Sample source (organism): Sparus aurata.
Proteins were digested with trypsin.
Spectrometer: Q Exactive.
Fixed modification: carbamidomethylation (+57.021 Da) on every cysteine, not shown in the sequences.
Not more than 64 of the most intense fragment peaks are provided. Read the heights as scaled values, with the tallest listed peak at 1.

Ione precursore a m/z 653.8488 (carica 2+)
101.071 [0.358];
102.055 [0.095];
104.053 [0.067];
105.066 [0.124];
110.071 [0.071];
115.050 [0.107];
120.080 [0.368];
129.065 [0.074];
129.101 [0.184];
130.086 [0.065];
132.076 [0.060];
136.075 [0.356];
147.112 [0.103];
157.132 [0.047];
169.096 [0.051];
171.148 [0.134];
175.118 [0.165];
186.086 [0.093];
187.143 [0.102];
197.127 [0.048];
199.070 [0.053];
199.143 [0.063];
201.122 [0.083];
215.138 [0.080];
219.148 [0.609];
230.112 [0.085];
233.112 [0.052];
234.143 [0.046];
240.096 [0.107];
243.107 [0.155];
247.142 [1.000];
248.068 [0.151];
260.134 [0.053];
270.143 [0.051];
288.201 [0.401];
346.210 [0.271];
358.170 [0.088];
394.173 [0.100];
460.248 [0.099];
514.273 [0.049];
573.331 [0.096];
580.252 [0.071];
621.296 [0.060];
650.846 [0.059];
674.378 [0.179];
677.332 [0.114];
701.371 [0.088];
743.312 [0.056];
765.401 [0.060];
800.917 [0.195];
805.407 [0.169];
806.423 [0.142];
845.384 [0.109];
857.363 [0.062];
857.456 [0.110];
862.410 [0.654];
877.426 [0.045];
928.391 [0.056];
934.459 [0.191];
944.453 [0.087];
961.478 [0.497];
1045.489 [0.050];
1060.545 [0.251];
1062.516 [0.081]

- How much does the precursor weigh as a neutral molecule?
  Applying (m/z − 1.00728) × 2 yields 1305.683 Da.

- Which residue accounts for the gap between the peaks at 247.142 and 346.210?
  They sit 99.068 apart, and that matches valine (V) (residue mass 99.068).

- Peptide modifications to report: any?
  No reportable modification.

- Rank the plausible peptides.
  VFVVGQYRPAGN (confidence 0.99)

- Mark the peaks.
  358.17 = y4; 514.27 = y5 +R; 677.33 = y6 +Y; 862.41 = y8 +GQ; 961.48 = y9 +V; 1060.55 = y10 +V; 247.14 = b2 +VF; 346.21 = b3 +V; 115.05 = y1-H2O; 243.11 = y3-H2O; 845.38 = y8-NH3; 944.45 = y9-NH3; 219.15 = a2; 129.07 = int(AG); 169.10 = int(PA); 171.15 = int(VV-CO); 186.09 = int(GQ); 199.14 = int(VV); 101.07 = imm Q; 120.08 = imm F; 136.08 = imm Y

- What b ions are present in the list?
  b2 and b3.

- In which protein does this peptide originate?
  Im:7150988 (LOC115581205, A0A671YVP4), residues 123 to 134.

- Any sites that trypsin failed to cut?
  Missed sites: 0.

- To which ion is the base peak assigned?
  Assignment for m/z 247.142: b2, i.e. the first 2 residues (VF), charge 1+.